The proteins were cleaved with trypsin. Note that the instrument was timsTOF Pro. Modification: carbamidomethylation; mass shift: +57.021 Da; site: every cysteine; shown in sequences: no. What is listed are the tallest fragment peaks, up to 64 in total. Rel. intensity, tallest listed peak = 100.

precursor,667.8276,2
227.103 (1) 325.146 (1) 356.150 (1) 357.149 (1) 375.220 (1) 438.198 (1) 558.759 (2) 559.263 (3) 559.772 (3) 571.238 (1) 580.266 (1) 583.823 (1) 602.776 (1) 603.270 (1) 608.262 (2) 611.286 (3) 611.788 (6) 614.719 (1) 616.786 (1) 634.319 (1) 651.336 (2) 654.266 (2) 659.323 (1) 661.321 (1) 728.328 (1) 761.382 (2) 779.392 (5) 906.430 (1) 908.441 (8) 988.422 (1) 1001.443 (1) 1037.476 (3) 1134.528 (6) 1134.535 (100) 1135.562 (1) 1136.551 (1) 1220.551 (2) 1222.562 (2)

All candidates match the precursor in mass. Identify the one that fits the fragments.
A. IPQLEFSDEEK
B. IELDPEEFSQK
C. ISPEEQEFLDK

Choice C, ISPEEQEFLDK.

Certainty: confident
Peak assignments: 375.220 (y3) | 558.759 (y9-H2O++) | 559.263 (y9-NH3++) | 602.776 (y10-NH3++) | 611.286 (y10++) | 634.319 (y5-NH3) | 651.336 (y5) | 659.323 (precursor-NH3++) | 761.382 (y6-H2O) | 779.392 (y6) | 908.441 (y7) | 1037.476 (y8) | 1134.528 (y9)